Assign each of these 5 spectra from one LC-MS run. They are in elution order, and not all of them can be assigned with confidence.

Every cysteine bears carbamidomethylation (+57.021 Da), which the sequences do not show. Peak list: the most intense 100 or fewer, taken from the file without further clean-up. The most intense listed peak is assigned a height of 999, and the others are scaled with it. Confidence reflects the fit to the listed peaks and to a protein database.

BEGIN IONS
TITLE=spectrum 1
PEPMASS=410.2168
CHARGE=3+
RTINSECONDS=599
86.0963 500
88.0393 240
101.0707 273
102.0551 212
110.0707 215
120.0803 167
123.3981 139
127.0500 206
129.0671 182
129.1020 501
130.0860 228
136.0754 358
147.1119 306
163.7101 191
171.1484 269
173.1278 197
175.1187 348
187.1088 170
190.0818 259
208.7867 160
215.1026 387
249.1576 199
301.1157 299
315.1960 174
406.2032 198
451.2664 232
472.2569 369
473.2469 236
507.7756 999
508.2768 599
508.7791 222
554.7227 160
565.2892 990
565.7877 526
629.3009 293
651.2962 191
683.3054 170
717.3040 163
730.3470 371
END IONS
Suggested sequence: no reliable match
Measured neutral mass: 1227.629 Da

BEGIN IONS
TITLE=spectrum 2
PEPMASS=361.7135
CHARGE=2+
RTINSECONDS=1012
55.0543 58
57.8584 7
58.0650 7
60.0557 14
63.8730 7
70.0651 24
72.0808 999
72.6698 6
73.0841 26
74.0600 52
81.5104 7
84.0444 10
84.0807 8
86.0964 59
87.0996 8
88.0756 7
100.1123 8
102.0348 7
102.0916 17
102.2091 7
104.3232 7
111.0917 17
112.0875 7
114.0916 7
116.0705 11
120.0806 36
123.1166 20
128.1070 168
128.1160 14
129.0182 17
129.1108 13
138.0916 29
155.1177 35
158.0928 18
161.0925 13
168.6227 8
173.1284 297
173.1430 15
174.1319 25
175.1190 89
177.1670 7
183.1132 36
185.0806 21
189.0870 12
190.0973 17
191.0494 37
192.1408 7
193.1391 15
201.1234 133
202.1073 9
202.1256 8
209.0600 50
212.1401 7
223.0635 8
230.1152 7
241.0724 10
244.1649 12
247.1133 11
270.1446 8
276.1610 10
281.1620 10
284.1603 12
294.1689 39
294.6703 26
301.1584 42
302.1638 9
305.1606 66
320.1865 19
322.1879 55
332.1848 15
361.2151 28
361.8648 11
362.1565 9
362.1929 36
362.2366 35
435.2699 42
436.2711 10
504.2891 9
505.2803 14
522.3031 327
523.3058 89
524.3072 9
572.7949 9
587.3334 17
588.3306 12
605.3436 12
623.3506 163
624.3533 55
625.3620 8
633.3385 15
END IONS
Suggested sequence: unknown
Measured neutral mass: 721.412 Da

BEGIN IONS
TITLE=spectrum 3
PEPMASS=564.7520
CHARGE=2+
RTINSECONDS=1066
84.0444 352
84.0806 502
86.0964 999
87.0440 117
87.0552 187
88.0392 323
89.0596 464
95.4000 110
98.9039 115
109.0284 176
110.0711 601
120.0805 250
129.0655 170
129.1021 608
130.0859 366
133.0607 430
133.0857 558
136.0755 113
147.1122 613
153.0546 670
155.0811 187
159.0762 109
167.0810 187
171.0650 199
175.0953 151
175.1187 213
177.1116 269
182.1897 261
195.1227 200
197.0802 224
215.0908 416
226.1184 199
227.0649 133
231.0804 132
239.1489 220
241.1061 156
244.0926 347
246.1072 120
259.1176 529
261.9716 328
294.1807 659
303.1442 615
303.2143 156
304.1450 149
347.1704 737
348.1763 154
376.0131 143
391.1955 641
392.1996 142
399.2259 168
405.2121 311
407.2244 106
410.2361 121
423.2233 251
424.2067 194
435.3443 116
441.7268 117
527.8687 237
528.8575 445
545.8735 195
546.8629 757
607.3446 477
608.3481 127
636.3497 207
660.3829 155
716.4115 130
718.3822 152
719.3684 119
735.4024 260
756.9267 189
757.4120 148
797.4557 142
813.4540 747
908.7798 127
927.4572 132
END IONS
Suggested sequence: none found
Measured neutral mass: 1127.489 Da

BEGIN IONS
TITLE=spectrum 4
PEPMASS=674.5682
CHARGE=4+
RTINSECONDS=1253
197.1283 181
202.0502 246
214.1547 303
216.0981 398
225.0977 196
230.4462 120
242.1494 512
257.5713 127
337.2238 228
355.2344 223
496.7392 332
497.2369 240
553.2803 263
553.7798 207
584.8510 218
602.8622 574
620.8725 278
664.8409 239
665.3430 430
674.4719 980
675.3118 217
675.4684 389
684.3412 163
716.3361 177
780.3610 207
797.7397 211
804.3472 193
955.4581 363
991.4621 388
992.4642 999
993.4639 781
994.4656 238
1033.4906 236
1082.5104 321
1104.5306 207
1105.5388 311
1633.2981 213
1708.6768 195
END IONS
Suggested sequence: no confident match
Measured neutral mass: 2694.244 Da

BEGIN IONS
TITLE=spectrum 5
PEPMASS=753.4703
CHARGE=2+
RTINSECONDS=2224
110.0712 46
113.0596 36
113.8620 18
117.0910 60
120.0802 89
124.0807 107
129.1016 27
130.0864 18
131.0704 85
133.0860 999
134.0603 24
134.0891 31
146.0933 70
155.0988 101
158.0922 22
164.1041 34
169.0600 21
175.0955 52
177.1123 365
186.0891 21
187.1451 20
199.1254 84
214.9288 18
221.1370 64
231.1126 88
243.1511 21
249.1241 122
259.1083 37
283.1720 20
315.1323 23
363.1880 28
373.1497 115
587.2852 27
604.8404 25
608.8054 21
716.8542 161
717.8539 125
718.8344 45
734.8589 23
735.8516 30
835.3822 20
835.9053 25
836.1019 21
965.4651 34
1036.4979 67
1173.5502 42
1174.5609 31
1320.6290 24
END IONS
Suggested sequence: no confident match
Measured neutral mass: 1504.926 Da

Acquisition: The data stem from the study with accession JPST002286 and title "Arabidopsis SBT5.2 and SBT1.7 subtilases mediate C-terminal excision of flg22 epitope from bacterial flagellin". Apoplastic fluid or o-chlorophenol-extracted culture medium proteins (or gel pieces) reduced with TCEP, alkylated, Lys-C/trypsin digested, C18 desalted; flagellin digests extracted without trypsin. Nano-LC C18, Q Exactive DDA, HCD top10. Sample details: organism: Arabidopsis thaliana; strain: Columbia; material: native 2D gel piece of submerged culture medium; genotype: wild type; medium: B5 liquid medium with 1% sucrose; extract: in-gel Lys-C/trypsin digest. The proteins underwent trypsin digestion. Spectra from Q Exactive, fragmentation method HCD.